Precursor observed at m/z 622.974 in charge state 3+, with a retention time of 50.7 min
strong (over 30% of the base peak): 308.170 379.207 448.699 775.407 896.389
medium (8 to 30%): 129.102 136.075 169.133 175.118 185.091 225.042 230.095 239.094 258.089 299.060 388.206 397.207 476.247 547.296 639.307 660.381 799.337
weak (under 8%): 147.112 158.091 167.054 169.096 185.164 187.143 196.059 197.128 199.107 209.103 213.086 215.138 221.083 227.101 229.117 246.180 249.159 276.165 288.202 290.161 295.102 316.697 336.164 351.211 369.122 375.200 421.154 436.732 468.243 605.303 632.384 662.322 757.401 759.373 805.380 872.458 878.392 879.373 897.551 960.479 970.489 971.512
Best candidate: AVHAPAIDPVPC[+57.0215]YTAER
Estimated probability: 0.99
Runners-up: none found
Modifications: carbamidomethylation on C12
Formula: C82H127N23O25S
Intensity explained: 73%
Bonds covered: 12 of 16
From protein: Ferredoxin--NAD(+) reductase (NITMOv2_1384, A0A0K2GA10)
Taxon: Nitrospira moscoviensis
Neutral mass: 1865.900 Da
Residues whose order the peaks leave open: A1-H3, P5-A6, A15-E16
Fragment ions:
136.075,immonium Y
158.091,y1-NH3
169.096,int. AP
169.133,int. PV-CO
175.118,y1
185.091,int. DP-CO
197.128,int. PV
209.103,int. HA
213.086,int. DP
229.117,int. ID
230.095,int. PC[+57.0215]-CO
258.089,int. PC[+57.0215]
290.161,b3-H2O
308.170,b3
351.211,a4
375.200,y3
379.207,b4
388.206,b8^2
397.207,int. PAID
421.154,int. PC[+57.0215]Y
436.732,b9^2
448.699,y7^2
476.247,y4
547.296,b6
632.384,a7
639.307,y5
660.381,b7
757.401,b8-H2O
775.407,b8
799.337,y6
872.458,b9
896.389,y7

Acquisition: The sample analysed here came from Nitrospira moscoviensis. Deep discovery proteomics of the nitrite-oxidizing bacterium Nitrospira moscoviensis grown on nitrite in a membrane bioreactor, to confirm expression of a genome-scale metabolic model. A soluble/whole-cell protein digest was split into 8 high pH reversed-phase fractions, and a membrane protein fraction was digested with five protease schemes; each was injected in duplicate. Sample conditions: run type: fraction series; strain: M-1; genome: NZ_CP011801.1; material: cells; medium: NOB mineral salts medium with nitrite; setting: membrane bioreactor, steady state; extract: soluble protein fraction, high pH reversed-phase fractionated; fraction: high pH fraction 3. The sample was digested using trypsin. The instrument was Q Exactive.